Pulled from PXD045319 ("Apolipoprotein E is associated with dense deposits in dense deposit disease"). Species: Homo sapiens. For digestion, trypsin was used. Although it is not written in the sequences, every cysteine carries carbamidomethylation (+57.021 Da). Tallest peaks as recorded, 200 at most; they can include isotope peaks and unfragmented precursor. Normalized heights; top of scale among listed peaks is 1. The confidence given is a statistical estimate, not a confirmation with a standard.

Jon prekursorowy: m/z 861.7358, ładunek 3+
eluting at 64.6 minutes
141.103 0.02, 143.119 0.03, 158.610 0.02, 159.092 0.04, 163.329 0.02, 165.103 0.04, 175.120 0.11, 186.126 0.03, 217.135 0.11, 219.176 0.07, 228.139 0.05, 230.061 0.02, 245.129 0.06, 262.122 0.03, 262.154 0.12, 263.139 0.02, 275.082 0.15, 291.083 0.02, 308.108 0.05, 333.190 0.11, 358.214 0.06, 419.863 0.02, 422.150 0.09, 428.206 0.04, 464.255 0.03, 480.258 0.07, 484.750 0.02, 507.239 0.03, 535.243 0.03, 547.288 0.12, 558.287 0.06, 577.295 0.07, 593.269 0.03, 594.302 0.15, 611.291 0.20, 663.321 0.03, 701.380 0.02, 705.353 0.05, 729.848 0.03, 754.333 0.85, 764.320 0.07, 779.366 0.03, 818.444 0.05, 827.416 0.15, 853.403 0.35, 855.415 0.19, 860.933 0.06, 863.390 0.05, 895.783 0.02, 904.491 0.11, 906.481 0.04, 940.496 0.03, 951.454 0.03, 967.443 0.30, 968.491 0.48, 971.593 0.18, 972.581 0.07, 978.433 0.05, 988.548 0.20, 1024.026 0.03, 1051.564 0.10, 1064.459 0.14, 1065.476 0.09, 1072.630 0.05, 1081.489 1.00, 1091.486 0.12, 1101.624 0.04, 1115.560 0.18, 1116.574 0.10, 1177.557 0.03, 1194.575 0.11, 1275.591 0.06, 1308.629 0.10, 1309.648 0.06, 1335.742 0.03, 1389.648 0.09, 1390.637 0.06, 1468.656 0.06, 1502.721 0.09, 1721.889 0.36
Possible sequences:
- KFSTM[Oxidation]PFLFCNINNVCNFASR, high, 99%
PTMs: oxidation on M5
Intensity explained: 69%
Bond coverage: 16 of 20
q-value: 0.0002
Source protein: Collagen alpha-1(IV) chain (COL4A1, P02462)
Neutral mass: 2582.186 Da
Order not shown by the fragments: K1-T4, P6-F7
Interpreted peaks: 175.120 is y1; 245.129 is y2-NH3; 262.122 is int NF; 262.154 is y2; 275.082 is int CN; 308.108 is int FC; 333.190 is y3; 358.214 is int PFL; 422.150 is int FCN; 428.206 is b7++; 464.255 is b4; 480.258 is y4; 484.750 is b8++; 547.288 is b5-CH4SO; 558.287 is b9++; 593.269 is b5-H2O; 594.302 is y5; 611.291 is b5; 754.333 is y6; 827.416 is a7; 853.403 is y7; 855.415 is b7; 940.496 is a8; 951.454 is b8-NH3; 967.443 is y8; 968.491 is b8; 978.433 is y16-NH3++; 1051.564 is b9-CH4SO; 1064.459 is y9-NH3; 1081.489 is y9; 1115.560 is b9; 1177.557 is y10-NH3; 1194.575 is y10; 1275.591 is b10; 1308.629 is y11; 1389.648 is b11; 1468.656 is y12; 1502.721 is b12